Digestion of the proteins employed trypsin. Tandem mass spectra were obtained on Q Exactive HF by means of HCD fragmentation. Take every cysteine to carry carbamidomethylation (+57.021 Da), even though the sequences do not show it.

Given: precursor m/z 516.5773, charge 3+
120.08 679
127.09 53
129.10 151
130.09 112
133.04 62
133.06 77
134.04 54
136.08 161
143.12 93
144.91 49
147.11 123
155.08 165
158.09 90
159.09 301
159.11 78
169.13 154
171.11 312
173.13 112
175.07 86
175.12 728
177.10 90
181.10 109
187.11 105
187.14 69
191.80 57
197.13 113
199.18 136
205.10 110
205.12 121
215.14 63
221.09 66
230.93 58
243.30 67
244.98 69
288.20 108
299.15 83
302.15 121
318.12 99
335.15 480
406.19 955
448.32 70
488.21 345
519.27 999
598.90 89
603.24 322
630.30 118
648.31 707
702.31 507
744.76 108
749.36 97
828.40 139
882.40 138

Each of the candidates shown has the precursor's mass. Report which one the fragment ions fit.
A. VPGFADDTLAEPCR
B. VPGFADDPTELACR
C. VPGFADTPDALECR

It's B: VPGFADDPTELACR. Matched b and y ions by option: 4 for A, 8 for B and 4 for C.

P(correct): 0.99
Assignments: imm F at 120.08, internal PG-28 at 127.09, imm C(cam) at 133.04, internal PG at 155.08, y1-17 at 158.09, a2 at 169.13, y1 at 175.12, internal GF-28 at 177.10, b2 at 197.13, internal GF at 205.10, internal PGF at 302.15, y2-17 at 318.12, y2 at 335.15, y3 at 406.19, internal PGFAD at 488.21, y4 at 519.27, internal PGFADD at 603.24, y5-18 at 630.30, y5 at 648.31, b7 at 702.31, y6 at 749.36, y7-18 at 828.40, b9-18 at 882.40